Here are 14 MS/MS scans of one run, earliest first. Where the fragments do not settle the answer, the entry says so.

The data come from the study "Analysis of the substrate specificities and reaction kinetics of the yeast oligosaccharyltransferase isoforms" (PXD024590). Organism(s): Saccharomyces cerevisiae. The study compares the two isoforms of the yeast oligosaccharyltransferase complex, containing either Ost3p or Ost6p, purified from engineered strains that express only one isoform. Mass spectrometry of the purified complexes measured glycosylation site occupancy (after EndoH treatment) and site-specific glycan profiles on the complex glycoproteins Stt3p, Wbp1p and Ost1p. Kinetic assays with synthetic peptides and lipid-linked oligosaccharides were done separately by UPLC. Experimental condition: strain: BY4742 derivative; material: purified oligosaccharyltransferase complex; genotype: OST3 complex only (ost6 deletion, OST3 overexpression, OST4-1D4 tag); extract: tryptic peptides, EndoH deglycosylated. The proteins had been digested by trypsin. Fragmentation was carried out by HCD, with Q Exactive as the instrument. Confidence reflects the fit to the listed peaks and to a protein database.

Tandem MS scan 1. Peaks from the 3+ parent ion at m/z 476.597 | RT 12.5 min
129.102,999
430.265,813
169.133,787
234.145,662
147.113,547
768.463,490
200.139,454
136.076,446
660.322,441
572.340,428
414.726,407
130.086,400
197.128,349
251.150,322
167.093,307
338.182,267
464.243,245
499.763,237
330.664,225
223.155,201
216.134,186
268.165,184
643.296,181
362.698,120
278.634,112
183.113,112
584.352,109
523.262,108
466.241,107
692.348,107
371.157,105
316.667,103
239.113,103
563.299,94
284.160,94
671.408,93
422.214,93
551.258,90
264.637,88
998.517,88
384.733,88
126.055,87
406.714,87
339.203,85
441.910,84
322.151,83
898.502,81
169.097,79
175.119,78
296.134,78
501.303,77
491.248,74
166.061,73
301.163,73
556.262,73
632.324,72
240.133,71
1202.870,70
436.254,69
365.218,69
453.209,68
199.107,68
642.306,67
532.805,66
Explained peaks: 129.102 (y1-H2O) | 130.086 (y1-NH3) | 147.113 (y1) | 169.097 (internal AP) | 169.133 (internal PV-CO) | 197.128 (internal PV) | 200.139 (a2) | 216.134 (y2-H2O) | 234.145 (y2) | 239.113 (internal TH) | 240.133 (internal AAP) | 268.165 (internal PVA) | 284.160 (internal PVS) | 296.134 (internal H[+57.0215]T) | 322.151 (b5-NH3 2+) | 330.664 (b5 2+) | 339.203 (internal PVAA) | 384.733 (y8 2+) | 422.214 (b3) | 430.265 (y4) | 436.254 (internal PVAAP) | 464.243 (b8 2+) | 491.248 (b9-NH3 2+) | 499.763 (b9 2+) | 501.303 (y5) | 523.262 (b4) | 572.340 (y6) | 632.324 (a5) | 642.306 (b5-H2O) | 643.296 (b5-NH3) | 660.322 (b5) | 671.408 (y7) | 768.463 (y8) | 998.517 (b9)
Sequence: NLH[+57.0215]THPVAAPVSK, low; else [+57.0215]-NLHTHPVAAPVSK, very low; else NLHTH[+57.0215]PVAAPVSK, very low
The fragments leave the site open.

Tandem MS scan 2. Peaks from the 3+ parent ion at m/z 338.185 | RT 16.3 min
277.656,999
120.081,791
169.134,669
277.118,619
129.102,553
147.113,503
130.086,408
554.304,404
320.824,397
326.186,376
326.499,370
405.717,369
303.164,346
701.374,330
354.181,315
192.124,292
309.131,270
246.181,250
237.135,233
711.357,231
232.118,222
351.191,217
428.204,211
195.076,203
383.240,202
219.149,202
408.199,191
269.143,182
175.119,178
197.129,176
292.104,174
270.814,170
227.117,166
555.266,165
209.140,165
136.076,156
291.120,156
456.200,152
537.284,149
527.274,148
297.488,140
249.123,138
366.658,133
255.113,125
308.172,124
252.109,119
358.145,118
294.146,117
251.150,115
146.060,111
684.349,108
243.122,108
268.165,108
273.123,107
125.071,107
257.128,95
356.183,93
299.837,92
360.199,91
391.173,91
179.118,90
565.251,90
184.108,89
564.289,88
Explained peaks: 120.081 (Imm-F) | 129.102 (y1-H2O) | 130.086 (y1-NH3) | 147.113 (y1) | 184.108 (a2) | 192.124 (y3 2+) | 195.076 (b2-NH3) | 246.181 (y2) | 269.143 (y5-NH3 2+) | 277.656 (y5 2+) | 294.146 (b3-NH3) | 299.837 (y8 3+) | 309.131 (internal GNH) | 351.191 (y6 2+) | 383.240 (y3) | 408.199 (internal GNHV) | 456.200 (internal FGNH) | 554.304 (y5) | 684.349 (y6-NH3) | 701.374 (y6)
Sequence: NPVFGNHVK picked at isotope +1, very high
Share of listed intensity explained: 43%; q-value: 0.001; Taxon: Saccharomyces cerevisiae; Order not shown by the fragments: P2-V3, G5-N6

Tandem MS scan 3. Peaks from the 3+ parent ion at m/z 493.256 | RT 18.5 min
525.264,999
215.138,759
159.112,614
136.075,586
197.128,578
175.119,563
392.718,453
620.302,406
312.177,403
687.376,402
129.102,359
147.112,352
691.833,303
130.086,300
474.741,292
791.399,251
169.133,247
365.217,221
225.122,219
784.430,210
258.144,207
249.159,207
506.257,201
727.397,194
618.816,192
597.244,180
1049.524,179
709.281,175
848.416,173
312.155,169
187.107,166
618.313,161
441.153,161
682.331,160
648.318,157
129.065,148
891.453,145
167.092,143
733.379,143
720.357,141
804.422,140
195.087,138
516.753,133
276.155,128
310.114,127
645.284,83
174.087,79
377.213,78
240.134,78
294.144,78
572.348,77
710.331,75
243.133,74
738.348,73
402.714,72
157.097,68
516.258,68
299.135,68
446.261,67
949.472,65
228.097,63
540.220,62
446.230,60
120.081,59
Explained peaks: 175.119 (y1) | 215.138 (a2) | 225.122 (b2-H2O) | 240.134 (internal VTG-H2O) | 243.133 (b2) | 258.144 (internal VTG) | 312.155 (b3-H2O) | 312.177 (y2) | 402.714 (y6 2+) | 446.230 (y7 2+) | 474.741 (y8 2+) | 506.257 (y3) | 516.258 (y9-H2O 2+) | 516.753 (y9-NH3 2+) | 525.264 (y9 2+) | 618.313 (y11 2+) | 618.816 (y11 2+ M+1) | 620.302 (y4) | 733.379 (y5) | 804.422 (y6) | 891.453 (y7) | 1049.524 (y9)
Sequence: ELSVTGSAINH[+57.0215]HR, moderate

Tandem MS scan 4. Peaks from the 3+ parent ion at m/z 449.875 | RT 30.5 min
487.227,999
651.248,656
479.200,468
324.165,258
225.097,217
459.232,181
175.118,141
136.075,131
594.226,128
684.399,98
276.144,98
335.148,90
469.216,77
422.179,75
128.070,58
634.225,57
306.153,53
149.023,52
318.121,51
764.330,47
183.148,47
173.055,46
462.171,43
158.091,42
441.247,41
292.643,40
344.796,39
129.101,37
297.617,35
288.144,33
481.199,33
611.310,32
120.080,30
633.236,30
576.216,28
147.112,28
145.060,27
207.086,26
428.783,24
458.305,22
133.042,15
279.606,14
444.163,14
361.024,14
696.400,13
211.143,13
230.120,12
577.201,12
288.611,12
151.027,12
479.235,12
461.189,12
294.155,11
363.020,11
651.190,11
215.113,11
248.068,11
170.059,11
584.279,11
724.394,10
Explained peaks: 133.042 (Imm-C(cam)) | 136.075 (Imm-Y) | 145.060 (internal GS) | 158.091 (y1-NH3) | 173.055 (internal GN[+0.9840]) | 175.118 (y1) | 183.148 (internal PL-CO) | 207.086 (b2-H2O) | 211.143 (internal PL) | 225.097 (b2) | 248.068 (internal SC[+57.0215]) | 288.611 (y5-H2O 2+) | 292.643 (b5 2+) | 297.617 (y5 2+) | 306.153 (b3-H2O) | 318.121 (y2-NH3) | 324.165 (b3) | 335.148 (y2) | 422.179 (y3) | 459.232 (a4) | 461.189 (y4-H2O) | 462.171 (y4-NH3) | 469.216 (b4-H2O) | 479.200 (y4) | 487.227 (b4) | 576.216 (y5-H2O) | 577.201 (y5-NH3) | 584.279 (b5) | 594.226 (y5) | 633.236 (y6-H2O) | 634.225 (y6-NH3) | 651.248 (y6) | 764.330 (y7)
Sequence: HSVYPLGN[+0.9840]GSC[+57.0215]R, very high
Share of listed intensity explained: 84%; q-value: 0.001; Taxon: Saccharomyces cerevisiae; Order not shown by the fragments: H1-S2

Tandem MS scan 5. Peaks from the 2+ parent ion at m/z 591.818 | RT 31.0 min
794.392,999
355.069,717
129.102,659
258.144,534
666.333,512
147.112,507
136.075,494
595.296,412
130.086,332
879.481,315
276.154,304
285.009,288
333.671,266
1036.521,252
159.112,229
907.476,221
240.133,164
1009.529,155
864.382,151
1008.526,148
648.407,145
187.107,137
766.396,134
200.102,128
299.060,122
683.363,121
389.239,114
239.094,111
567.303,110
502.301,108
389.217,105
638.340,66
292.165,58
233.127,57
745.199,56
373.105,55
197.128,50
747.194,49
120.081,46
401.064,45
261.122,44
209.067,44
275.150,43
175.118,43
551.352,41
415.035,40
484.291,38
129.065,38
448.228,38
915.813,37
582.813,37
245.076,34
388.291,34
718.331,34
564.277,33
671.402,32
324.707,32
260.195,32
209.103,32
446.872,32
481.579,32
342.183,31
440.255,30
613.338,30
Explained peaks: 120.081 (Imm-F) | 129.102 (y1-H2O) | 130.086 (y1-NH3) | 136.075 (Imm-Y) | 147.112 (y1) | 200.102 (internal AQ) | 258.144 (y2-H2O) | 276.154 (y2) | 333.671 (b5 2+) | 389.239 (y3) | 448.228 (b3) | 567.303 (a4) | 582.813 (p-H2O 2+) | 595.296 (b4) | 638.340 (a5) | 666.333 (b5) | 766.396 (a6) | 794.392 (b6) | 879.481 (a7) | 907.476 (b7) | 1008.526 (a8) | 1009.529 (a8 M+1) | 1036.521 (b8)
Sequence: [+57.0215]-RAYFAQIEK, low

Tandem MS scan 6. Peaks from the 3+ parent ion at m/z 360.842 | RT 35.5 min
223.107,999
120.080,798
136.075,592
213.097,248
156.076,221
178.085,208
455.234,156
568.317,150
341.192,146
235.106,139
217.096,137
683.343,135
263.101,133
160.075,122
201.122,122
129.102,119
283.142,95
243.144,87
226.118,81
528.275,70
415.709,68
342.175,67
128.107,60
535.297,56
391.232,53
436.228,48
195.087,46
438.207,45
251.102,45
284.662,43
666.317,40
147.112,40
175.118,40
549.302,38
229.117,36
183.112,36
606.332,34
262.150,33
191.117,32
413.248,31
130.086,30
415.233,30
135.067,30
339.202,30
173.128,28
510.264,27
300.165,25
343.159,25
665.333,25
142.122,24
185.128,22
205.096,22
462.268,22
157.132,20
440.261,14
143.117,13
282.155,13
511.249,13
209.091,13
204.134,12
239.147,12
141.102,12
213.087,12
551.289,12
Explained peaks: 120.080 (Imm-F) | 136.075 (Imm-Y) | 156.076 (y1) | 195.087 (y2-H2O) | 201.122 (internal DL-CO) | 213.097 (y2) | 223.107 (a2) | 229.117 (internal DL) | 235.106 (internal FD-CO) | 243.144 (internal NK) | 251.102 (b2) | 263.101 (internal FD) | 284.662 (y5 2+) | 300.165 (internal NKG) | 341.192 (y3) | 342.175 (y6 2+) | 343.159 (internal DLN) | 413.248 (internal LNKG) | 415.709 (y7 2+) | 438.207 (y4-NH3) | 455.234 (y4) | 551.289 (y5-NH3) | 568.317 (y5) | 665.333 (y6-H2O) | 666.317 (y6-NH3) | 683.343 (y6)
Sequence: SYFDLNKGH, very high
Share of listed intensity explained: 72%; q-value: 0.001; Taxon: Saccharomyces cerevisiae; Specificity: one end was not made by the enzyme; Order not shown by the fragments: S1-Y2

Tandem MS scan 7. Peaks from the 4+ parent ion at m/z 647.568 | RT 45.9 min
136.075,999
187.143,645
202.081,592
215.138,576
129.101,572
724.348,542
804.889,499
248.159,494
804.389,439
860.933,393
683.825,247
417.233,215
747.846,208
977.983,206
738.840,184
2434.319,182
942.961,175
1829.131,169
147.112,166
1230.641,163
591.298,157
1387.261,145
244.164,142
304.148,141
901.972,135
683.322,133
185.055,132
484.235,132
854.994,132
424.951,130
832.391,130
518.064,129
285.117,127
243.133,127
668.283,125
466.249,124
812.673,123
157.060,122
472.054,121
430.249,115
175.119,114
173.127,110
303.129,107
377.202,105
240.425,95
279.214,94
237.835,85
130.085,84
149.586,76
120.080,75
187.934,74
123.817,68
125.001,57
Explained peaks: 129.101 (y1-H2O) | 130.085 (y1-NH3) | 136.075 (Imm-Y) | 147.112 (y1) | 185.055 (b2-NH3) | 187.143 (internal TL-CO) | 202.081 (b2) | 215.138 (internal TL) | 243.133 (internal LE) | 248.159 (y2) | 285.117 (b3-H2O) | 303.129 (b3) | 377.202 (y3) | 591.298 (y5) | 683.322 (y13 2+) | 683.825 (y13 2+ M+1) | 724.348 (y20 3+) | 738.840 (y14-H2O 2+) | 747.846 (y14 2+) | 804.389 (y15 2+) | 804.889 (y15 2+ M+1) | 860.933 (y16 2+) | 977.983 (y18 2+)
Sequence: SNTLESAYLIEGGKSDDSKDVETK picked at isotope +1, very high
Share of listed intensity explained: 68%; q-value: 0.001; Taxon: Saccharomyces cerevisiae; Order not shown by the fragments: S1-N2, E5-S6, A7-Y8, G12-K19, D20-V21

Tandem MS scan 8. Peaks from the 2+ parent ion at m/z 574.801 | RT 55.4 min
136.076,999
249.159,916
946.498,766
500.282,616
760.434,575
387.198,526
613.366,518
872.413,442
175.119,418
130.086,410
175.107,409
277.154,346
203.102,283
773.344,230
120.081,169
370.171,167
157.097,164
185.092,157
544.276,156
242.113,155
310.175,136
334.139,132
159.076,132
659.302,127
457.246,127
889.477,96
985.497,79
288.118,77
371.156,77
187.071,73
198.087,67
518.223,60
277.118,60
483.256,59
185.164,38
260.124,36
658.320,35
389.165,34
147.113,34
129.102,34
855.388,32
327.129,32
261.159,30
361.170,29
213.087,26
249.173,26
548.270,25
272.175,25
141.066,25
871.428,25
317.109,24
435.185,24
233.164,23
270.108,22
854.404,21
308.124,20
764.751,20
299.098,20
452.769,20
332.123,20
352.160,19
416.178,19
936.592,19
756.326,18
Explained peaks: 120.081 (Imm-F) | 141.066 (internal TG-H2O) | 159.076 (internal TG) | 175.107 (a2) | 175.119 (y1) | 185.092 (b2-H2O) | 187.071 (internal GE) | 203.102 (b2) | 213.087 (internal PD) | 233.164 (internal FI-CO) | 242.113 (b3-H2O) | 260.124 (b3) | 261.159 (internal FI) | 270.108 (internal TGE-H2O) | 277.118 (internal EF) | 288.118 (internal TGE) | 334.139 (internal GEF) | 361.170 (a4) | 370.171 (y3-NH3) | 371.156 (b4-H2O) | 387.198 (y3) | 389.165 (b4) | 435.185 (internal TGEF) | 483.256 (y4-NH3) | 500.282 (y4) | 518.223 (b5-H2O) | 613.366 (y5) | 760.434 (y6) | 889.477 (y7) | 946.498 (y8)
Sequence: TTGEFILPDR, very high
Share of listed intensity explained: 55%; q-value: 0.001; Taxon: Saccharomyces cerevisiae; Specificity: one end was not made by the enzyme; Order not shown by the fragments: P8-D9

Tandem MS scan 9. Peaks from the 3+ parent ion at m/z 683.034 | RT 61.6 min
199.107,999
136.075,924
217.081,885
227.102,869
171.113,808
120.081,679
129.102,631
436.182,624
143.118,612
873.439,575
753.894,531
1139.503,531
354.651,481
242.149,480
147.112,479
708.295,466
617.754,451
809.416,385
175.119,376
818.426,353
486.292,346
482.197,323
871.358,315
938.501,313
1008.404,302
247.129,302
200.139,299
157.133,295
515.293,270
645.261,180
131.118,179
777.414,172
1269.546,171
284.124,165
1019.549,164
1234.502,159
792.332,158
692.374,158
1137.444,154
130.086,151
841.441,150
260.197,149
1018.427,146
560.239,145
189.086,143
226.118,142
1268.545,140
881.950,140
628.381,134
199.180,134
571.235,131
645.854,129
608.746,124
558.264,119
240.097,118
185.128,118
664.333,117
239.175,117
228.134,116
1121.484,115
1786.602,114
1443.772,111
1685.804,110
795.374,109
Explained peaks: 129.102 (y1-H2O) | 130.086 (y1-NH3) | 143.118 (a2) | 147.112 (y1) | 171.113 (b2) | 260.197 (y2) | 645.854 (y11 2+) | 664.333 (y5) | 753.894 (y13 2+) | 777.414 (y6) | 809.416 (y14-NH3 2+) | 873.439 (y15-NH3 2+) | 881.950 (y15 2+) | 938.501 (y16 2+) | 1019.549 (y8)
Sequence: VALQQSETAVNKLEM[+15.9949]QLK picked at isotope +1, very high
Share of listed intensity explained: 27%; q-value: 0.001; Taxon: Saccharomyces cerevisiae; Order not shown by the fragments: V1-A2, S6-E7, T8-V10, N11-K12, E14-Q16

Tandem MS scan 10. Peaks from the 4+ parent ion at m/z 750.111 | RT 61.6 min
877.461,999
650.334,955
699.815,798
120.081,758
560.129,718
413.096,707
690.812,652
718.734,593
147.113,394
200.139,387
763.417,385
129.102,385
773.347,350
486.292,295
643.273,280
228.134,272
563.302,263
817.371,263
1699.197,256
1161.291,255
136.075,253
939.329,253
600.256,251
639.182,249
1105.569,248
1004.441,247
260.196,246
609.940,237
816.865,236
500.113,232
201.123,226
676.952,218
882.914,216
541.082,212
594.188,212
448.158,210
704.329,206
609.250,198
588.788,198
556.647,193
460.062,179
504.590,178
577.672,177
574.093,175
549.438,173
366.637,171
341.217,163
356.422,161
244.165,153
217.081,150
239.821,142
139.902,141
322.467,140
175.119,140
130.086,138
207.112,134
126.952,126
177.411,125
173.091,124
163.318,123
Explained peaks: 120.081 (Imm-F) | 129.102 (y1-H2O) | 130.086 (y1-NH3) | 147.113 (y1) | 260.196 (y2) | 341.217 (internal LNL) | 563.302 (y5) | 643.273 (b11 2+) | 650.334 (y6) | 690.812 (b12-H2O 2+) | 699.815 (b12 2+) | 763.417 (y7) | 773.347 (b13 2+) | 816.865 (b14 2+) | 817.371 (b14 2+ M+1) | 877.461 (y8) | 1105.569 (y10)
Sequence: TRNEENTTHDSLFSSTADLNLSSESLK picked at isotope +1, high
Share of listed intensity explained: 43%; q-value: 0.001; Taxon: Saccharomyces cerevisiae; Order not shown by the fragments: T1-S11, S15-A17, D18-L19, S23-S25

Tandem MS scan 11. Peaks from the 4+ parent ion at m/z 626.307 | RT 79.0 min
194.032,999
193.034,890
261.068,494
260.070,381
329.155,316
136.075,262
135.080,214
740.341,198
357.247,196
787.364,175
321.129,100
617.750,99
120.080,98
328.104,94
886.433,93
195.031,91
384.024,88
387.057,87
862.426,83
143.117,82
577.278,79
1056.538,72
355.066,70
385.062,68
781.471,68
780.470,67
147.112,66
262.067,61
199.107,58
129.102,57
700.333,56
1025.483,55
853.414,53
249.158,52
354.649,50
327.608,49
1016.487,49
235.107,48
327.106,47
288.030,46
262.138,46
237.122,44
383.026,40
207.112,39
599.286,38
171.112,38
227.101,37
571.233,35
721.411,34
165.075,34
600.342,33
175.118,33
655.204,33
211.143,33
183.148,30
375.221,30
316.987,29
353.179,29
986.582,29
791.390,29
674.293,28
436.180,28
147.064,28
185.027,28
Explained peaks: 120.080 (Imm-F) | 136.075 (Imm-Y) | 175.118 (y1) | 199.107 (a2) | 227.101 (b2) | 354.649 (b7 2+) | 436.180 (b8 2+) | 571.233 (b6) | 599.286 (y5) | 617.750 (b11 2+) | 674.293 (b12 2+) | 700.333 (y6) | 787.364 (y7) | 886.433 (y8) | 1056.538 (y10)
Sequence: PEGATDHYFTDLVGLVSTSHAER, high
Share of listed intensity explained: 17%; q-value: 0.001; Taxon: Saccharomyces cerevisiae; Specificity: one end was not made by the enzyme; Order not shown by the fragments: P1-E2, G3-D6, F9-D11, G14-L15, S19-E22

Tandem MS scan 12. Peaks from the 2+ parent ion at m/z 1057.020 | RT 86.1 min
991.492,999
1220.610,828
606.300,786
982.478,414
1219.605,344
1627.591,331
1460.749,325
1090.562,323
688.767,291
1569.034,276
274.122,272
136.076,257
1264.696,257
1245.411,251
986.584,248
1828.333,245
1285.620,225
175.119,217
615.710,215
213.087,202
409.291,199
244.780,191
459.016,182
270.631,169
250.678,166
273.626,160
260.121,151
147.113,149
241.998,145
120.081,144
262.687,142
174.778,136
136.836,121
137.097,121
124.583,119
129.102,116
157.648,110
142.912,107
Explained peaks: 120.081 (Imm-F) | 136.076 (Imm-Y) | 175.119 (y1) | 274.122 (b2) | 606.300 (y5) | 991.492 (y9) | 1090.562 (y10) | 1219.605 (y11) | 1220.610 (y11 M+1) | 1460.749 (y14)
Sequence: LC[+57.0215]FTEGALEVSANLPNYGR picked at isotope +2, high
Share of listed intensity explained: 45%; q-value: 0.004; Taxon: Saccharomyces cerevisiae; Order not shown by the fragments: L1-C2, F3-E5, G6-L8, S11-L14, P15-G18

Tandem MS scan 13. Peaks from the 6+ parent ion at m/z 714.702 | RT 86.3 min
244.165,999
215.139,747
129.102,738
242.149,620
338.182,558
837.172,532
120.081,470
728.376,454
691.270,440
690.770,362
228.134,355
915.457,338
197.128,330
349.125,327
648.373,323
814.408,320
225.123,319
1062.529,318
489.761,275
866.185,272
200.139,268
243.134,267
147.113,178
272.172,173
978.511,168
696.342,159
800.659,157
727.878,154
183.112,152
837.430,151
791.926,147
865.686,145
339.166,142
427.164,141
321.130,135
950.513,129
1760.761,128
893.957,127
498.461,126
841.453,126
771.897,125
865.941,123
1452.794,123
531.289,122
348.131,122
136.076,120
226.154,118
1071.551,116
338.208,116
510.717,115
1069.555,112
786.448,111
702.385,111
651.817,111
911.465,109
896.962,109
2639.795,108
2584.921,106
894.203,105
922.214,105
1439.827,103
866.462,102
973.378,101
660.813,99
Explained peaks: 120.081 (Imm-F) | 129.102 (y1-H2O) | 147.113 (y1) | 215.139 (a2) | 225.123 (b2-H2O) | 226.154 (y2-H2O) | 243.134 (b2) | 244.165 (y2) | 338.208 (b3-H2O) | 489.761 (y8 2+) | 727.878 (y12 2+) | 728.376 (y6) | 791.926 (y13 2+) | 841.453 (y7) | 950.513 (y16 2+) | 978.511 (y8) | 1069.555 (b9-NH3) | 1071.551 (p 4+)
Sequence: EILQLN[+0.9840]LNFDVDHSDSSLVDKFGIKPEIHHIFHAEPK, low; else EILQLNLN[+0.9840]FDVDHSDSSLVDKFGIKPEIHHIFHAEPK, very low; else EILQ[+0.9840]LNLNFDVDHSDSSLVDKFGIKPEIHHIFHAEPK, very low
Taxon: Saccharomyces cerevisiae

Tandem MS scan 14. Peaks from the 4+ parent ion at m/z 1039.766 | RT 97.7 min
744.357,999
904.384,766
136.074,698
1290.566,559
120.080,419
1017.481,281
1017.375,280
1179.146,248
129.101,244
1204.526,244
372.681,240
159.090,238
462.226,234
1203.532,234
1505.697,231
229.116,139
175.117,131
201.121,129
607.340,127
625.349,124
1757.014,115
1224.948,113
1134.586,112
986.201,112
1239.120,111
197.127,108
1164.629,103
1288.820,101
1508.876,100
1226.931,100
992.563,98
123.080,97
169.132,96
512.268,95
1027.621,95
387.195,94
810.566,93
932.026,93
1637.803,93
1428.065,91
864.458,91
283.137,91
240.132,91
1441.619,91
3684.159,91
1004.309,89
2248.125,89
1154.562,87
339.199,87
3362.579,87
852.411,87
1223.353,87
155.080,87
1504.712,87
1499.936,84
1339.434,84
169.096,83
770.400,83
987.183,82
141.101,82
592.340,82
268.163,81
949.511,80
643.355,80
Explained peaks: 136.074 (Imm-Y) | 141.101 (internal PA-CO) | 155.080 (internal PG) | 169.096 (internal PA) | 169.132 (internal PV-CO) | 175.117 (y1) | 197.127 (internal PV) | 201.121 (a2) | 229.116 (b2) | 268.163 (internal APV) | 283.137 (internal PGQ) | 372.681 (y7 2+) | 387.195 (y3-H2O) | 462.226 (y4) | 625.349 (b6-H2O) | 643.355 (b6) | 744.357 (y7) | 904.384 (y8) | 1203.532 (y11) | 1204.526 (y11 M+1) | 1290.566 (y12)
Sequence: LDLTTVSYSESM[+15.9949]PAPVLAQTISSLQTISGEIC[+57.0215]PGQGTER picked at isotope +3, high
Share of listed intensity explained: 50%; Taxon: Saccharomyces cerevisiae; Order not shown by the fragments: L1-D2, L3-V6, S7-I27, G29-I31, P33-Q35, G36-E38